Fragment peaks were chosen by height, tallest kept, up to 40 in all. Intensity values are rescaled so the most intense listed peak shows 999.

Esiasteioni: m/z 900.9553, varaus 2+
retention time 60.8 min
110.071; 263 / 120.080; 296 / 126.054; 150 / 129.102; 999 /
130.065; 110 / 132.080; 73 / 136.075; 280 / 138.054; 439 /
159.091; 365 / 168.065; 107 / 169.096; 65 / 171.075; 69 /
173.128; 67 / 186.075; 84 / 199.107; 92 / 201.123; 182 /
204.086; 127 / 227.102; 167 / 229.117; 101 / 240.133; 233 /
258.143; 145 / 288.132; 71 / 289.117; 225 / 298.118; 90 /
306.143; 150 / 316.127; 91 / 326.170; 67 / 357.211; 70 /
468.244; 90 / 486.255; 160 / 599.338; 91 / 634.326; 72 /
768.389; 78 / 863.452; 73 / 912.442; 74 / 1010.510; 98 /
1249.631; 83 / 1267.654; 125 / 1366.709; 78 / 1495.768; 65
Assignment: VEKELTYEKFVEWT - near certain, 99%
Calculated monoisotopic mass: 1799.8982 Da
Error: -1.2 ppm
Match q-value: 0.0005
Organism: Homo sapiens
Neutral mass: 1799.896 Da
Peak assignments:
imm F 120.080
imm Y 136.075
imm W 159.091
a2+ 201.123
b2+ 229.117
y2-H2O+ 288.132
y2+ 306.143
b3+ 357.211
b4-H2O+ 468.244
b4+ 486.255
b5+ 599.338
b10++ 634.326
b7+ 863.452
b10-H2O+ 1249.631
b10+ 1267.654
b11+ 1366.709
b12+ 1495.768

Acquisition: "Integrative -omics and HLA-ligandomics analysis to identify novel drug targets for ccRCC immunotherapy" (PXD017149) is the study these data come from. The sample originates from Homo sapiens. HLA ligandomics of clear cell renal cell carcinoma tumors, paired non-tumor kidney tissue and benign tissues was used to find tumor-exclusive HLA-presented peptides. These were intersected with ccRCC-enriched pathway genes from transcriptomics to propose immunotherapy targets. Recorded for this sample: material: tumor tissue; clinical group: clear cell renal cell carcinoma; extract: HLA class II peptides (Tü39 and L243 immunoprecipitation). The peptides went into the measurement without being digested by a protease. How were the spectra acquired? On LTQ Orbitrap, using HCD.